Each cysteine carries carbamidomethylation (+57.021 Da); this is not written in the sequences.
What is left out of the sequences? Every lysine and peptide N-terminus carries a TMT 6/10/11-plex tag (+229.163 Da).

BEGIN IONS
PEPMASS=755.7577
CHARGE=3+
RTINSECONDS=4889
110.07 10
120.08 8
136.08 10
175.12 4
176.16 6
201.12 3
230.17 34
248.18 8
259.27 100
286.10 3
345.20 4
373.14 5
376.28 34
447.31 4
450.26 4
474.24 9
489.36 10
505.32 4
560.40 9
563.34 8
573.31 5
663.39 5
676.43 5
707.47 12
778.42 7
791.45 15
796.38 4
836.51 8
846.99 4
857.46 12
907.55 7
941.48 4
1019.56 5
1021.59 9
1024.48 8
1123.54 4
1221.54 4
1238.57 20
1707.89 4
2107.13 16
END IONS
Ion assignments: 376.28 [y1]; 846.99 [y10 2+]; 345.20 [b1]; 474.24 [b2]; 573.31 [b3]; 120.08 [Imm-F]; 230.17 [tag ion]
Leading candidate: DEVPEEIKQTFDK
Posterior probability: 70%
Observed mass: 2264.251 Da

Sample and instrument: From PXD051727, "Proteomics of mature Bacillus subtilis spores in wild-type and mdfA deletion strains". Source organism: Bacillus subtilis PY79. Experimental condition: strain: PY79; material: mature spores; extract: high pH reversed-phase peptide fraction; fraction: 3. Digestion enzyme: trypsin. Acquisition was done on Orbitrap Fusion.